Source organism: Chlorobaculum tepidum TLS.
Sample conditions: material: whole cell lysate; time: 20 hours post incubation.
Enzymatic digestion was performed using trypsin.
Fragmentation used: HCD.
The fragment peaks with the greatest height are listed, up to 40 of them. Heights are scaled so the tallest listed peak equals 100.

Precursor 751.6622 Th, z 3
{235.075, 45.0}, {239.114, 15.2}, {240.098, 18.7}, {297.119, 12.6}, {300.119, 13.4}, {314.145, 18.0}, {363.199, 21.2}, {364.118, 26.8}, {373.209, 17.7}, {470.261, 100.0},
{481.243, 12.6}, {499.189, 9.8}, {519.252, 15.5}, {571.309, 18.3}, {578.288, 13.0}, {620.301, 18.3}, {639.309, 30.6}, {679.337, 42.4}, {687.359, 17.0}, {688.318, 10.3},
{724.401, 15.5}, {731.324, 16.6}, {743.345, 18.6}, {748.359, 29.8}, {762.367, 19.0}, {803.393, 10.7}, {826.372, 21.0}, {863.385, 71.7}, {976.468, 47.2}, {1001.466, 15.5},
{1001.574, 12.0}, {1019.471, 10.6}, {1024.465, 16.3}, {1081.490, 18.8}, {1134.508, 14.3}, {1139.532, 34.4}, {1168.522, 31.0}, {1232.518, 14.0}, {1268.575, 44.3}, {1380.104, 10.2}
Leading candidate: QNAVTTTSAM[Oxidation]SGDFM[Oxidation]TSQSTR, probability 90%
Modified residues: oxidation on M10 and oxidation on M15
Theoretical neutral mass: 2251.9685 Da
Bonds covered: 7 of 20
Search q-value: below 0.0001
Protein: GTP cyclohydrolase 1 (folE, Q8KEA8)
Order not shown by the fragments: Q1-A3, V4-S8, A9-M10, S11-F14, S17-Q18, S19-R21
Assignments:
* 297.119 = b3-NH3
* 314.145 = b3
* 363.199 = y3
* 578.288 = y5
* 679.337 = y6
* 803.393 = b8
* 826.372 = y7
* 1024.465 = y9-CH4SO
* 1081.490 = y10-CH4SO
* 1168.522 = y11-CH4SO
* 1232.518 = y11
Looks chimeric with: QQIDSETMTPPEK, charge 2, m/z 752.35; its peaks: y3 373.209, y4 470.261, y5 571.309, y9 1019.471